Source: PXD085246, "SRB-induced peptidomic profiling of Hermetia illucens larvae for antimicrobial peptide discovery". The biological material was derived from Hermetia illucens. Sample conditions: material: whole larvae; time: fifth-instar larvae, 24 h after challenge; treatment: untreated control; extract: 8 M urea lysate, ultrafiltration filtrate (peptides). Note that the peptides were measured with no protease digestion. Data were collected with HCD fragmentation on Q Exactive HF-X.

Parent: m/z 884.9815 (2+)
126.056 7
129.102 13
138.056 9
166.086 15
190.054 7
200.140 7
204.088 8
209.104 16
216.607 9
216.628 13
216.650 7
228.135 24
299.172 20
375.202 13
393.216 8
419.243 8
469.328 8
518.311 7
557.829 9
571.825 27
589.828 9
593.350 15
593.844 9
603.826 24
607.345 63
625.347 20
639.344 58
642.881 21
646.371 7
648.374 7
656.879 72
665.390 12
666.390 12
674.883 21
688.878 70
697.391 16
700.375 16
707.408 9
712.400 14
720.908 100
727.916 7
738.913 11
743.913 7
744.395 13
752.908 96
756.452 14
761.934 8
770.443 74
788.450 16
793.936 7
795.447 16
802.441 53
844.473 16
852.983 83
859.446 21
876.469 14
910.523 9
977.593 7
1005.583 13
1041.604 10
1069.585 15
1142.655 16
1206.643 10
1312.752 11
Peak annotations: 166.086 [y1] | 393.216 [y3] | 700.375 [y6] | 910.523 [y8] | 190.054 [b1] | 859.446 [b6] | 1069.585 [b8] | 1206.643 [b9] | 603.826 [b9^2] | 639.344 [b10^2] | 688.878 [b11^2] | 752.908 [b12^2] | 802.441 [b13^2] | 375.202 [y3-18] | 712.400 [b5-18] | 795.447 [b6-64] | 1005.583 [b8-64] | 1312.752 [b11-64] | 744.395 [b12-17^2] | 793.936 [b13-17^2] | 852.983 [precursor-64^2] | 876.469 [precursor-17^2] | 299.172 [int AVQ] | 419.243 [int PIHA] | 518.311 [int PIHAV] | 646.371 [int PIHAVQ]
Proposed peptide: (+42.01)-M(+15.99)QKRKEPIHAVQVF (0.99)
Modified residues: acetylation on the N-terminus and oxidation on M1; Chemical formula: C79H129N23O21S; Monoisotopic mass: 1767.9454 Da; Mass error: +1.7 ppm; Explained intensity: 46%; Backbone bonds with an ion: 8 of 13; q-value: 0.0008; Organism: Hermetia illucens; Observed mass: 1767.948 Da